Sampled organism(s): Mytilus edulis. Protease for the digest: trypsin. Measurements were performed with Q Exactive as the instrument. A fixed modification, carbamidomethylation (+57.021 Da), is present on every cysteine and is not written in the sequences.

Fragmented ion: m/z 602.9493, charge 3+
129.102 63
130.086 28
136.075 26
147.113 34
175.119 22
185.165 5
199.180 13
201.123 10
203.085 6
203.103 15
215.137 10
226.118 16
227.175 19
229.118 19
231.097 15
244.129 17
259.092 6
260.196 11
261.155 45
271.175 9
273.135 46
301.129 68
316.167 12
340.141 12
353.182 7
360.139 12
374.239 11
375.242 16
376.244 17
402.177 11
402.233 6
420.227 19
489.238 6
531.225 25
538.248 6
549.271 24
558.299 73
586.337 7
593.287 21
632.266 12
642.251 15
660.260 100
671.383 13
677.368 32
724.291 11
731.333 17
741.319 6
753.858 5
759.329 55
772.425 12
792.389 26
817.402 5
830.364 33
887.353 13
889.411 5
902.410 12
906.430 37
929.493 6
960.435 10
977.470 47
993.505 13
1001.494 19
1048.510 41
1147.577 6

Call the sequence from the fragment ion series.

Since the precursor at m/z 602.9493 has charge 3+, its neutral mass is 1805.826 Da.

y series, C-terminal residue first, counted from water plus a proton (19.018):
y1 147.113: +128.095 = K
y2 260.196: +113.083 = L/I
y3 420.227: +160.031 = C(+57.02)
y4 549.271: +129.044 = E
y5 677.368: +128.097 = K
y6 792.389: +115.021 = D
y7 906.430: +114.041 = N
y8 977.470: +71.040 = A
y9 1048.510: +71.040 = A
y10 1147.577: +99.067 = V
From the last y ion up to MH+: 659.26 = a gap, left open

b ions read from the N-terminal end; the starting point is a proton (1.007):
b2 301.129: +300.122 = a gap, perhaps H + Y, or N + W
b3 402.177: +101.048 = T
b4 531.225: +129.048 = E
b5 660.260: +129.035 = E
b6 759.329: +99.069 = V
b7 830.364: +71.035 = A

That gives (300.122 Da)TEEVAANDKECLK; these steps do not settle the rest. Each L may be isoleucine.

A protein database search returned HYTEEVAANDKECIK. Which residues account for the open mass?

300.122 Da is HY, whose residues add up to 300.122.
Its calculated mass is 1805.825 Da, and the precursor gives 1805.826.

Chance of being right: 99%
Explained peaks: y1 (147.113), y2 (260.196), y3 (420.227), y4 (549.271), y5 (677.368), y6 (792.389), y7 (906.430), y8 (977.470), y8²⁺ (489.238), y9 (1048.510), y10 (1147.577), y13²⁺ (753.858), b2 (301.129), b3 (402.177), b4 (531.225), b5 (660.260), b6 (759.329), b7 (830.364), y1-H2O (129.102), y1-NH3 (130.086), y7-NH3 (889.411), y8-NH3 (960.435), b5-H2O (642.251), b6-H2O (741.319), a2 (273.135), a5 (632.266), a6 (731.333), internal EV-CO (201.123), internal TE-CO (203.103), internal EV (229.118), internal TE (231.097), internal DK (244.129), internal EE (259.092), internal TEE (360.139), immonium Y (136.075)